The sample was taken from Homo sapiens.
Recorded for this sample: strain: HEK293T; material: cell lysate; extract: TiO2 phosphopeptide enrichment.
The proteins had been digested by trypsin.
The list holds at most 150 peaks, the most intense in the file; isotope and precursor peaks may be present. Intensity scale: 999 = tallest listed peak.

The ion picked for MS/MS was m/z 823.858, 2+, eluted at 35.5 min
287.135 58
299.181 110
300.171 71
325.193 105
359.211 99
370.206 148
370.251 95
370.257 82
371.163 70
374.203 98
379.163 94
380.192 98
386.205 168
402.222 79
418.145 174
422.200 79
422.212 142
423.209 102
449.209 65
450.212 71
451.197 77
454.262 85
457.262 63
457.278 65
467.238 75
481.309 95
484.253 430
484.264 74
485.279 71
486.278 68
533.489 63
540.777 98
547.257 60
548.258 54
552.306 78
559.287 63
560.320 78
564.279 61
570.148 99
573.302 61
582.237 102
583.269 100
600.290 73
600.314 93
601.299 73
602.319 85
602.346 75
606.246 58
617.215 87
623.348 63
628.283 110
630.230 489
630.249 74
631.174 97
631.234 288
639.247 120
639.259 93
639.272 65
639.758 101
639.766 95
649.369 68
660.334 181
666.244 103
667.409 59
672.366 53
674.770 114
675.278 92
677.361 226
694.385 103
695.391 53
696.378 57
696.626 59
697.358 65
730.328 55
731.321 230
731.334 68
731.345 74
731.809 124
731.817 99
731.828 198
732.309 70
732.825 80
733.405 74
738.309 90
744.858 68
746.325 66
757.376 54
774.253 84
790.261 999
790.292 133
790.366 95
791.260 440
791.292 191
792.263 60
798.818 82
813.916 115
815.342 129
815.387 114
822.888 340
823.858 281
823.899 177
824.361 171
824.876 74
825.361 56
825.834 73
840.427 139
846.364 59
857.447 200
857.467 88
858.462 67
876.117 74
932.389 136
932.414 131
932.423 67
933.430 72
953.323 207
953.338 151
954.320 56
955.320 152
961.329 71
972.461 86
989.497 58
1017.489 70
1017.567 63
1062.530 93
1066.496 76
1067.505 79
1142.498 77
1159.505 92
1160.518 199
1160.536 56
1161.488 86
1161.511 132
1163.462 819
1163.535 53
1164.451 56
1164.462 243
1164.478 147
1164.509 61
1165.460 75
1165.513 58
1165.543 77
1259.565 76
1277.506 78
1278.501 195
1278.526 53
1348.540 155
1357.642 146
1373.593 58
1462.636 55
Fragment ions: 418.15 = y_2; 630.23 = y_4; 790.26 = y_5; 953.32 = y_6; 1163.46 = y_8; 582.24 = y_8^2; 1277.51 = y_9; 639.26 = y_9^2; 1348.54 = y_10; 674.77 = y_10^2; 731.32 = y_11^2; 370.21 = b_4; 484.25 = b_5; 694.39 = b_7; 857.45 = b_8; 1017.49 = b_9; 630.25 = y_9-H2O^2; 564.28 = b_6-NH3; 677.36 = b_7-NH3; 840.43 = b_8-NH3; 815.34 = precursor-NH3^2; 823.86 = precursor^2; 746.33 = internal-PLYC(+57.02)PD; 631.23 = y_4 13C; 639.76 = y_9^2 13C; 639.77 = y_9^2 13C; 675.28 = y_10^2 13C; 695.39 = b_7 13C; 791.26 = y_5 13C; 792.26 = y_5 13C2; 824.36 = precursor^2 13C; 954.32 = y_6 13C; 1164.46 = y_8 13C; 1165.46 = y_8 13C2
What it could be:
* NALANPLYC(+57.02)PDY(+79.97)R (0.99)
Mods: carbamidomethylation on C9 and phosphorylation on Y12
Cleavages seen: 8 of 12
From protein: Cytochrome b-c1 complex subunit 2, mitochondrial (UQCRC2, P22695)
Residues: 184-196
Observed mass: 1645.701 Da